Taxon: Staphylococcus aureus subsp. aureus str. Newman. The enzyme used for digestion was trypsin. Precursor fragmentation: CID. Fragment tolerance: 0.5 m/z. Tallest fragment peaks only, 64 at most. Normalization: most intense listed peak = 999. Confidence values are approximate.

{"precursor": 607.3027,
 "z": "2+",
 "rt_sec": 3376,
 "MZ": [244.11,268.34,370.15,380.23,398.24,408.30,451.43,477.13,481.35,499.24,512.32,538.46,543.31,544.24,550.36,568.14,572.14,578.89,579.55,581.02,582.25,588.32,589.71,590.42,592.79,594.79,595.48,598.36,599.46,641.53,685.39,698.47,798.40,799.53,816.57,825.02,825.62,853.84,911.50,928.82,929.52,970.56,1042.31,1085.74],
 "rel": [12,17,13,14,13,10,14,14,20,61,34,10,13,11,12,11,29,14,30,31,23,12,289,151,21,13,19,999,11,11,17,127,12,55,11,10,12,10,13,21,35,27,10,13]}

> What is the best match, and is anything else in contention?
QDGNTGEMILK[Label:13C(6)15N(2)]
Est. probability: 99%
Lower-ranked matches: none

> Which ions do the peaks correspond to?
598.36: precursor-H2O²⁺
698.47: y6
499.24: b5-NH3
799.53: y7
929.52: b9-NH3
512.32: y4
970.56: y9

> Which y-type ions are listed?
y4, y6, y7 and y9.

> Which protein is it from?
Uncharacterized protein SAV0968 (SAV0968, Q99VC2), residues 230 to 240.

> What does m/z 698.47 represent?
That's y6 at m/z 698.47, in other words the last 6 residues (GEMILK), charge 1+.